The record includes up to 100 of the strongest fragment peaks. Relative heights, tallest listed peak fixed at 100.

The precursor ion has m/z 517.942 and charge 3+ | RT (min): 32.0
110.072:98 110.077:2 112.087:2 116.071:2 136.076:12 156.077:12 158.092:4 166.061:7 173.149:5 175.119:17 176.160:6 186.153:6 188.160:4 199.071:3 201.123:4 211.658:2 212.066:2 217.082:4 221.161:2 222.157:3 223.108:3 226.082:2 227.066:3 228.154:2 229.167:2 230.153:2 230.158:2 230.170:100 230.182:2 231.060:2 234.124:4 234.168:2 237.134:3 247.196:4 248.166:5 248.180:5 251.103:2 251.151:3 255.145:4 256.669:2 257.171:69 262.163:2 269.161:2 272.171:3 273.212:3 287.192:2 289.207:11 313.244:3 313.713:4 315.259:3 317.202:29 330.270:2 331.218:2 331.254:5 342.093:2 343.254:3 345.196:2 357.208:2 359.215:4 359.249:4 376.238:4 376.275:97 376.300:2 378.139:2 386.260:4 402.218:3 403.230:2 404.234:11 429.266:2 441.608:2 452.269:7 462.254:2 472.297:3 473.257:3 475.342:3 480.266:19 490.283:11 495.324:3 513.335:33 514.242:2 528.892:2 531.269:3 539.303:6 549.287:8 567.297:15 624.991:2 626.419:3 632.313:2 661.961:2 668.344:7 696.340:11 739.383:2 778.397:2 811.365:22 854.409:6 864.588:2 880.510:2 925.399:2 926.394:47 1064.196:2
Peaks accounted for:
| m/z | ion |
|---|---|
| 376.28 | y1 |
| 513.34 | y2 |
| 257.17 | y2 2+ |
| 626.42 | y3 |
| 313.71 | y3 2+ |
| 317.20 | b1 |
| 480.27 | b2 |
| 567.30 | b3 |
| 696.34 | b4 |
| 811.37 | b5 |
| 926.39 | b6 |
| 359.25 | y1-NH3 |
| 495.32 | y2-H2O |
| 462.25 | b2-H2O |
| 549.29 | b3-H2O |
| 289.21 | a1 |
| 452.27 | a2 |
| 539.30 | a3 |
| 668.34 | a4 |
| 199.07 | internal SE-H2O |
| 217.08 | internal SE |
| 223.11 | internal YS-CO |
| 231.06 | internal DD |
| 251.10 | internal YS |
| 251.15 | internal IH |
| 110.07 | imm. H |
| 136.08 | imm. Y |
| 230.17 | cleaved tag |
Suggested sequence: [+229.1629]-SYSEDDIHK[+229.1629] (secure)
Modified residues: a TMT 6/10/11-plex tag on the N-terminus and a TMT 6/10/11-plex tag on K9
Monoisotopic mass: 1550.7982 Da
Matched intensity: 72%
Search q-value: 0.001
Measured neutral mass: 1550.804 Da
Residues the ladder does not order: none

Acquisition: The sample comes from Lathyrus oleraceus subsp. oleraceus. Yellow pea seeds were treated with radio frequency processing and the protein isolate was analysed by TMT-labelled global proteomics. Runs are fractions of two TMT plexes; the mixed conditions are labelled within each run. Experimental condition: material: seed protein isolate. Protease used: trypsin. Mass spectrometer: Q Exactive. Fragmentation method: HCD.